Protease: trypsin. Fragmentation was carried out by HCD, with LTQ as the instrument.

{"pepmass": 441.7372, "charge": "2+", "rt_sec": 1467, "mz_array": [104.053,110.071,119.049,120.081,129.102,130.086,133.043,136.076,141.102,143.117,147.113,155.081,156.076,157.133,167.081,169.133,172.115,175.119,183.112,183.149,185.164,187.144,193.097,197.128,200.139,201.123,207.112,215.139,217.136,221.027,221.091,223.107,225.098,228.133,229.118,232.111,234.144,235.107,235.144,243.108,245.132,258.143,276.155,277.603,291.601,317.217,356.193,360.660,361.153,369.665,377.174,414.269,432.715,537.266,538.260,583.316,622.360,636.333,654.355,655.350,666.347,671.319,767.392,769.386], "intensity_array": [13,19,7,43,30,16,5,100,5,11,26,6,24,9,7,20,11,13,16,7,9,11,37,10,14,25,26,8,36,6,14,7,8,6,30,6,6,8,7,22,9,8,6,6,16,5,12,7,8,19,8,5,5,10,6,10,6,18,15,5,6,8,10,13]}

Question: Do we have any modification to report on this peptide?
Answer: None to report.

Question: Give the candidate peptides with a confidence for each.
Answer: LDAGGILSH (confidence 0.99)

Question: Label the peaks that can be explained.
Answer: 110.07 = H immonium, 156.08 = y1, 201.12 = a2, 225.10 = y2-H2O, 228.13 = GGI internal, 229.12 = b2, 235.14 = y4²⁺, 243.11 = y2, 356.19 = y3, 583.32 = y6, 622.36 = b7-H2O, 654.36 = y7, 769.39 = y8

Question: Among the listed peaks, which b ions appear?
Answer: b2.

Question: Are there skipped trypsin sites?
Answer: No missed cleavages.

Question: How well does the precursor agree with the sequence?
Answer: Against the calculated m/z of 441.7376, the error is -0.9 ppm.

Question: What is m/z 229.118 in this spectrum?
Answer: At m/z 229.118 the ion is b2, which denotes the first 2 residues (LD), charge 1+.